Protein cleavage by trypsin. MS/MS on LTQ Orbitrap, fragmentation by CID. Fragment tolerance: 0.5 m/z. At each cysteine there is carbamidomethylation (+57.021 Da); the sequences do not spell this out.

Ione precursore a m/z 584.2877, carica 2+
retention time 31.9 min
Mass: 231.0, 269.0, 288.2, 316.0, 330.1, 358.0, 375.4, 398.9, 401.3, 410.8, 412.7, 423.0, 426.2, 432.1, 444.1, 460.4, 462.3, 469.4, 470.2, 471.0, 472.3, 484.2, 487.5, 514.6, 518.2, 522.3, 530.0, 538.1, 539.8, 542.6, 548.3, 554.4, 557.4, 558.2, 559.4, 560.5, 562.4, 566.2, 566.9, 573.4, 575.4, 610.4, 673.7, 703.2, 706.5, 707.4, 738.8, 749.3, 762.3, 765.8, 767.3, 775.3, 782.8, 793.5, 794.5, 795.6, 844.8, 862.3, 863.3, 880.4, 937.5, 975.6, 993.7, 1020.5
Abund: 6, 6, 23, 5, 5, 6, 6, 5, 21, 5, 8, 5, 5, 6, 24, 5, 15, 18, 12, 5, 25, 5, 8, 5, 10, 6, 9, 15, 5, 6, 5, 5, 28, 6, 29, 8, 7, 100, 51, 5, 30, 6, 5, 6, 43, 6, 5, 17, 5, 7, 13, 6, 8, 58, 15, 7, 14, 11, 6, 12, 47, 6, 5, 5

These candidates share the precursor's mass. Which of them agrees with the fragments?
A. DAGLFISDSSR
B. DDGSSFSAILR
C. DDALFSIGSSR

Option B. Matched ions (b and y): 2 for A, 14 for B and 6 for C.

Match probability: 99%
Explained peaks: {"231.0": "b2", "288.2": "y2 or b3", "401.3": "y3", "444.1": "b5-H2O", "462.3": "b5", "469.4": "y9++", "472.3": "y4", "559.4": "y5", "560.5": "y5 13C", "575.4": "precursor-H2O++", "706.5": "y6", "707.4": "y6 13C", "749.3": "b8-H2O", "767.3": "b8", "793.5": "y7", "794.5": "y7 13C", "880.4": "b9", "937.5": "y9"}